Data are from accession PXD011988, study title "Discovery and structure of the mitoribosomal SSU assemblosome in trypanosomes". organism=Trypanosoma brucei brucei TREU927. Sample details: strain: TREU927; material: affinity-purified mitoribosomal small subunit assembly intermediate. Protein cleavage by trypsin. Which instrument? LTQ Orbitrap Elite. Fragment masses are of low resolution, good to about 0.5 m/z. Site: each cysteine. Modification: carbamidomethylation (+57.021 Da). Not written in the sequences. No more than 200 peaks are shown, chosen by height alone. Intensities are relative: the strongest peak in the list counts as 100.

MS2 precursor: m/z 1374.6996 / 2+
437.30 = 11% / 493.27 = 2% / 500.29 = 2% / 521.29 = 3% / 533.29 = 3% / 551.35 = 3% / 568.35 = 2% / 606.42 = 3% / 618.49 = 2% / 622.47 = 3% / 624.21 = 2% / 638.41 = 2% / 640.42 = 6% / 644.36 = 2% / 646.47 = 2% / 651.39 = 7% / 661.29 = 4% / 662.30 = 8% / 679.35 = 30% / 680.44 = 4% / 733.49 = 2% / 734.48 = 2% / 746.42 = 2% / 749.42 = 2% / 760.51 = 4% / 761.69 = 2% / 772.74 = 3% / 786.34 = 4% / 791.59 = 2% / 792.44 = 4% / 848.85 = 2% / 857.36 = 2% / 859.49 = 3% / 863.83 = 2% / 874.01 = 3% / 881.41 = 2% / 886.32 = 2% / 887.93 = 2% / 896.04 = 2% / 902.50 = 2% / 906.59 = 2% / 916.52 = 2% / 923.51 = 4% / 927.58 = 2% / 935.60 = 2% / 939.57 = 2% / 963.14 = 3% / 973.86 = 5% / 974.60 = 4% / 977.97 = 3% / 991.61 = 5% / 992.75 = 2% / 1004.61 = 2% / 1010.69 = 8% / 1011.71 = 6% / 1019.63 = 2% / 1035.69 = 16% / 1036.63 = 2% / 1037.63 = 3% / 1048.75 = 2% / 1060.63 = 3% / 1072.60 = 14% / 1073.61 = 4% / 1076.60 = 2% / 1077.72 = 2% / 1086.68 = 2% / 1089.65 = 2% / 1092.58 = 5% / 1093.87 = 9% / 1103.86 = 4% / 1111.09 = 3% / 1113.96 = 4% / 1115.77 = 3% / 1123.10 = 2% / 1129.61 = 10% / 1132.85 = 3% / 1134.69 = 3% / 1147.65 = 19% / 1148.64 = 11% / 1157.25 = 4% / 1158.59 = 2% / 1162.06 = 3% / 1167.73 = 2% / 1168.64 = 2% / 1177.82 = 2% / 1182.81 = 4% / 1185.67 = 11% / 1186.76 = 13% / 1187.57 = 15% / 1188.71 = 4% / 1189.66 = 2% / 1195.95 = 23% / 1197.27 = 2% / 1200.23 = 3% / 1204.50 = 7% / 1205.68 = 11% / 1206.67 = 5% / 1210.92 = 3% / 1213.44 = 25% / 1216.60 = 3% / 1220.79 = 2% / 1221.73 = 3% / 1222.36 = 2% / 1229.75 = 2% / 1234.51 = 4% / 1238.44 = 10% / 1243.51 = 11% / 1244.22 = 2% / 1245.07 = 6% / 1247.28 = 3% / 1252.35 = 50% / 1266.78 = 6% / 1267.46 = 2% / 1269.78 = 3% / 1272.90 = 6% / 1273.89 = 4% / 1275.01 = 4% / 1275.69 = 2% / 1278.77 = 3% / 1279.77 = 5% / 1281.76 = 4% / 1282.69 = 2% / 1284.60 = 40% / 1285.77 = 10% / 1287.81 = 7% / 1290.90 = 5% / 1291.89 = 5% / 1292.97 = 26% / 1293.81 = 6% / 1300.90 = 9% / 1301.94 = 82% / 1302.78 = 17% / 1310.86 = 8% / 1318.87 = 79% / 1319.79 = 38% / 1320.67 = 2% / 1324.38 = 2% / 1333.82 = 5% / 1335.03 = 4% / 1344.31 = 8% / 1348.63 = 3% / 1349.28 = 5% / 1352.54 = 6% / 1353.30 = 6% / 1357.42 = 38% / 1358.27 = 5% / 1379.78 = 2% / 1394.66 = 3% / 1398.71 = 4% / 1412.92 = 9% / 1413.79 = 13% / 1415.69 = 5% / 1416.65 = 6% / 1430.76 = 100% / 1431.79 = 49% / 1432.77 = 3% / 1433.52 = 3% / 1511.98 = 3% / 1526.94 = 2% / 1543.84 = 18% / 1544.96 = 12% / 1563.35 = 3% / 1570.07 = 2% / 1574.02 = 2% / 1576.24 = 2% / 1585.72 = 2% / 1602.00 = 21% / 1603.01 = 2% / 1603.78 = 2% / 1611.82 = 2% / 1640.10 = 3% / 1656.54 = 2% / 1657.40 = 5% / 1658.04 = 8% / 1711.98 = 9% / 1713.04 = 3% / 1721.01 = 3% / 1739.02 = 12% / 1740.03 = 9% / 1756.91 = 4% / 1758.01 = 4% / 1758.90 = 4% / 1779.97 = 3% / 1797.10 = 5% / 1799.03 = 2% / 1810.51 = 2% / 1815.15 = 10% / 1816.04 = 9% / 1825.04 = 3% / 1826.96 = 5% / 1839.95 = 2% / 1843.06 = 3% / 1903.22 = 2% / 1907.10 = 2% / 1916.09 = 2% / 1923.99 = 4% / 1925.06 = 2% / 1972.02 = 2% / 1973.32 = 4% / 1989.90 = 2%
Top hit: WHLNQPGTGTLLPWHSYNTADLVK - 0.99
PTMs: none; Mass error: +1.0 ppm; Measured neutral mass: 2747.385 Da; Order not shown by the fragments: W1-H2, P6-G7, T19-L22
Fragment assignments: 437.30 (b3), 533.29 (b4-18), 551.35 (b4), 646.47 (y6), 651.39 (a5), 661.29 (b5-18), 662.30 (b5-17), 679.35 (b5), 680.44 (b5 iso1), 760.51 (y7), 761.69 (y7 iso1), 916.52 (b8-18), 923.51 (y8), 974.60 (b9-17), 991.61 (b9), 992.75 (b9 iso1), 1010.69 (y9), 1011.71 (y9 iso1), 1035.69 (y19^2), 1092.58 (b10), 1129.61 (y10-18), 1147.65 (y10), 1148.64 (y10 iso1), 1186.76 (b21-18^2), 1187.57 (b11-18), 1205.68 (b11), 1206.67 (b11 iso1), 1213.44 (y22^2), 1252.35 (b22^2), 1301.94 (b23^2), 1318.87 (b12), 1319.79 (b12 iso1), 1333.82 (y11), 1413.79 (y12-17), 1430.76 (y12), 1431.79 (y12 iso1), 1543.84 (y13), 1544.96 (y13 iso1), 1602.00 (b14), 1603.01 (b14 iso1), 1721.01 (b15-18), 1739.02 (b15), 1740.03 (b15 iso1), 1797.10 (y16-18), 1815.15 (y16), 1816.04 (y16 iso1), 1916.09 (y17), 1972.02 (b17-17)